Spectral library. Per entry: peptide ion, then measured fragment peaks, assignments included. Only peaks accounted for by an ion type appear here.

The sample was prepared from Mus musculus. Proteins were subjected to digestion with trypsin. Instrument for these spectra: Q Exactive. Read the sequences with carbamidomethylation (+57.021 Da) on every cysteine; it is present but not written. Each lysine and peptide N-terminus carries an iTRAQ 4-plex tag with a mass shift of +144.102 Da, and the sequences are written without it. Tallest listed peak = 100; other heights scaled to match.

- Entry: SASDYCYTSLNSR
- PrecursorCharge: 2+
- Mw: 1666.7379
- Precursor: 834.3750
m/z (Th),height %,label
133.043,9,imm(C(cam))
136.076,29,imm(Y)
145.109,35,intact tag
158.092,12,y1-NH3
175.119,36,y1
202.082,7,int(NS)
204.146,24,a1
232.141,44,b1
245.124,11,y2-NH3
262.151,18,y2
275.183,12,a2
296.105,9,int(YC-CO)
303.178,13,b2
315.166,6,int(SLN)
324.101,19,int(YC)
359.167,22,y3-NH3
362.216,11,a3
372.199,18,b3-H2O
376.194,11,y3
390.210,18,b3
407.138,6,int(CYT-H2O)
425.148,7,int(CYT)
439.127,6,int(DYC)
487.227,14,b4-H2O
489.278,10,y4
505.237,100,b4
576.310,21,y5
640.305,9,a5
668.300,19,b5
677.357,22,y6
800.338,11,a6
828.332,21,b6
840.419,24,y7
991.395,6,b7
1000.452,35,y8
1146.495,6,y9-NH3
1163.514,65,y9
1278.541,9,y10
1365.573,13,y11
1436.615,14,y12
Chance of being right: 99%

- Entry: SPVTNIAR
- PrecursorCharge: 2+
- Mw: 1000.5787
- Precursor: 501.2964
m/z (Th),height %,label
112.087,2,imm(R-NH3)
145.108,25,intact tag
158.092,6,y1-NH3
169.134,7,int(PV-CO)
175.119,34,y1
197.129,4,int(PV)
204.146,19,a1
216.098,5,int(TN)
229.130,4,y2-NH3
232.141,20,b1
246.156,3,y2
298.175,3,int(PVT)
329.181,3,int(TNI)
359.240,2,y3
412.219,8,int(PVTN)
428.263,4,b3
456.257,3,y4-NH3
473.284,4,y4
492.293,2,precursor-H2O++
511.300,2,b4-H2O
525.303,4,int(PVTNI)
557.304,2,y5-NH3
574.330,17,y5
625.343,2,b5-H2O
643.354,10,b5
673.400,12,y6
752.442,3,y7-H2O
753.427,4,y7-NH3
756.439,3,b6
770.452,100,y7
827.475,7,b7
Chance of being right: 99%